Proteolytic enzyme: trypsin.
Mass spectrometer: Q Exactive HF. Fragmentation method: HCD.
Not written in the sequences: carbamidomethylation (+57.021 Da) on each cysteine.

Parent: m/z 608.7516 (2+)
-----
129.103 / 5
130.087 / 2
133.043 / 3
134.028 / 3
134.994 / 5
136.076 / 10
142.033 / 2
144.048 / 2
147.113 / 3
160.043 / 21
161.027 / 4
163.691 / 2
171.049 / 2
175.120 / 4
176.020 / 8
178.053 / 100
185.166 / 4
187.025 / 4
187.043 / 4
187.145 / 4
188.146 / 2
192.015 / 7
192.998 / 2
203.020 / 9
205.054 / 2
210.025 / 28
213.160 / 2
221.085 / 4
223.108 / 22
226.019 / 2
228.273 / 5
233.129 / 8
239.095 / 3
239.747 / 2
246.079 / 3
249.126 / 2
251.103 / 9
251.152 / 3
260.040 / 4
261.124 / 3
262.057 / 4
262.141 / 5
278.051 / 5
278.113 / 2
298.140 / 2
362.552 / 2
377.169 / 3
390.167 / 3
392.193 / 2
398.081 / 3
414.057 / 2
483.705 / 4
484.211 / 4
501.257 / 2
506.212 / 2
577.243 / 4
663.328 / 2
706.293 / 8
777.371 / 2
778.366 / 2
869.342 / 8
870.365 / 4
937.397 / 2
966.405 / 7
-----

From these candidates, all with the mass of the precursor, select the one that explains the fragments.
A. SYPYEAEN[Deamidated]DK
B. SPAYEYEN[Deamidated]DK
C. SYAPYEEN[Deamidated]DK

Choice A, SYPYEAEN[Deamidated]DK. Compare the matched b and y ions: 10 for A, 4 for B and 7 for C.

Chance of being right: 0.90
Peak assignments: 147.113 is y1 | 262.141 is y2 | 377.169 is y3 | 506.212 is y4 | 577.243 is y5 | 706.293 is y6 | 869.342 is y7 | 966.405 is y8 | 483.705 is y8^2 | 251.103 is b2 | 129.103 is y1-H2O | 130.087 is y1-NH3 | 223.108 is a2 | 390.167 is internal-PYE | 136.076 is immonium Y | 484.211 is y8^2+i